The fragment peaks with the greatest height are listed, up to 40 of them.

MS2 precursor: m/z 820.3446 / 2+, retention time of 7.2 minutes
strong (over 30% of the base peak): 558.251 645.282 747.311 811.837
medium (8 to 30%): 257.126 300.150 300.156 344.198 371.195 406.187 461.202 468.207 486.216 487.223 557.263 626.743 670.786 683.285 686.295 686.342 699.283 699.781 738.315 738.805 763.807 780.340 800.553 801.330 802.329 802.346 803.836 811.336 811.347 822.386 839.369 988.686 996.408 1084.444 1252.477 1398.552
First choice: IEGADAEDGHSPGEQQ
ID confidence: secure, 99%
Elemental formula: C65H98N20O30
Error: -0.7 ppm
Intensity explained: 71%
Backbone bonds with an ion: 13 of 15
Observed mass: 1638.675 Da
Residues the ladder does not order: G9-H10, G13-E14
Assigned peaks: 257.126 y2-H2O | 300.156 b3 | 371.195 b4 | 461.202 y4 | 468.207 b5-H2O | 486.216 b5 | 557.263 b6 | 558.251 y5 | 626.743 y12-NH3++ | 645.282 y6 | 683.285 b14++ | 686.295 b7 | 699.283 y14++ | 699.781 y14++ isotope | 738.315 b15-H2O++ | 738.805 b15-NH3++ | 747.311 b15++ | 763.807 y15++ | 801.330 b8 | 811.336 precursor-H2O++ | 811.837 precursor-NH3++ | 839.369 y8 | 1252.477 y12-NH3

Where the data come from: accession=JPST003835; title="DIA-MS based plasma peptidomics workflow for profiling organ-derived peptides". Sample origin: Mus musculus. Sample details: material: plasma; extract: endogenous peptide extract. These peptides were analyzed without prior protease digestion. Analysis was carried out on timsTOF HT.